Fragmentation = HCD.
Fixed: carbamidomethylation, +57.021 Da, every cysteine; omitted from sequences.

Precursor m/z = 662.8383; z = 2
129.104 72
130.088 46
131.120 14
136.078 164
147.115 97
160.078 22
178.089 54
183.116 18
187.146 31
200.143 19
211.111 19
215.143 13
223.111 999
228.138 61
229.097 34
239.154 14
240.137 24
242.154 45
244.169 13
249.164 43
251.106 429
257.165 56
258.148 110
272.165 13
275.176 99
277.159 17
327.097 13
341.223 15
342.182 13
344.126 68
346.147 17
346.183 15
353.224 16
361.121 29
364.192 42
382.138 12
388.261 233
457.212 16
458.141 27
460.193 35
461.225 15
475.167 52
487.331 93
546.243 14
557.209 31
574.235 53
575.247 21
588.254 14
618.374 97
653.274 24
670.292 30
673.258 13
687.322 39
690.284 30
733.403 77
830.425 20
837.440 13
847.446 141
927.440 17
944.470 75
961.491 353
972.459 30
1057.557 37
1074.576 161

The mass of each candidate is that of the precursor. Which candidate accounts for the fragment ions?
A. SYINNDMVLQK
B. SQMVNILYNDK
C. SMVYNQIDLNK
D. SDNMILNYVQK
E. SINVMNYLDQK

The answer is A, SYINNDMVLQK.

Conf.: 0.99
Annotation: 129.104: y1-H2O, 130.088: y1-NH3, 136.078: immonium Y, 147.115: y1, 200.143: internal-IN-CO, 223.111: a2, 228.138: internal-IN, 229.097: internal-NN, 242.154: internal-LQ, 249.164: internal-YI-CO, 251.106: b2, 257.165: y2-H2O, 258.148: y2-NH3, 275.176: y2, 277.159: internal-YI, 341.223: internal-VLQ, 342.182: internal-INN, 344.126: internal-NND, 346.147: internal-DMV, 346.183: b3-H2O, 361.121: internal-NDM, 364.192: b3, 388.261: y3, 457.212: internal-INND, 460.193: internal-NDMV, 475.167: internal-NNDM, 487.331: y4, 618.374: y5, 690.284: b6-NH3, 733.403: y6, 830.425: y7-NH3, 847.446: y7, 944.470: y8-NH3, 961.491: y8, 1057.557: y9-NH3, 1074.576: y9